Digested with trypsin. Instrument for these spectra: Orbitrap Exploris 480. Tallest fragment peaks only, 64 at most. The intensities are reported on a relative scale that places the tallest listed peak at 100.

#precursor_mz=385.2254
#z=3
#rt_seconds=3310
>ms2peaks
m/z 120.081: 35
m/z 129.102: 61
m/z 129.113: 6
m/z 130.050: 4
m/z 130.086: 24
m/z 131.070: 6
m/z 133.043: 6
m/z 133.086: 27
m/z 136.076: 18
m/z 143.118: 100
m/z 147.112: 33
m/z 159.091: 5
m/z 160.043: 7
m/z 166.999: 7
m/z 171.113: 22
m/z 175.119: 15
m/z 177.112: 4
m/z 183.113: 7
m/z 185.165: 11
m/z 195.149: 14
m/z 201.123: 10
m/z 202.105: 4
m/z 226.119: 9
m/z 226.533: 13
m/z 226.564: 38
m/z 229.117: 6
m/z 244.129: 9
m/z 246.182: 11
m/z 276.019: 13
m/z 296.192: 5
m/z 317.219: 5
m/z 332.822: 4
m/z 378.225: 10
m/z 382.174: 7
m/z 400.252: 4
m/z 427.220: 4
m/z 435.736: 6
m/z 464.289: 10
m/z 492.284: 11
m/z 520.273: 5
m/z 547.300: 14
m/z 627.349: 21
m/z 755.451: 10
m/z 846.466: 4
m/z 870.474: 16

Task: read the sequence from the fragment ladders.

Neutral mass 1152.654 Da (precursor m/z 385.2254, 3+).

y series, C-terminal end first, starting from the mass of water plus a proton (19.018):
y1 147.112: +128.094 = K
y2 246.182: +99.070 = V
y3 317.219: +71.037 = A
y4 464.289: +147.070 = F
y5 627.349: +163.060 = Y
y6 755.451: +128.102 = K
y7 870.474: +115.023 = D
Whole peptide (MH+) minus the last y ion: 283.19 = an unread stretch

What the steps support is <283.19>DKYFAVK; they leave the rest open.

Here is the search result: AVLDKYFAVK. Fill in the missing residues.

AVL accounts for the 283.19 gap (calc. 283.190).
Whole peptide: calculated 1152.654 Da, measured 1152.654.

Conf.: 0.99
Identified fragments:
ion	m/z
a2	143.118
y1-18	129.102
immonium F	120.081
y1	147.112
y1-17	130.086
b2	171.113
y5	627.349
immonium Y	136.076
y7	870.474
y8^2	492.284
y2	246.182
y6^2	378.225
int. LD-28	201.123
y4	464.289
y6	755.451
int. DK	244.129
int. YFA	382.174
int. LD	229.117
y7^2	435.736
y3	317.219
y7-17^2	427.220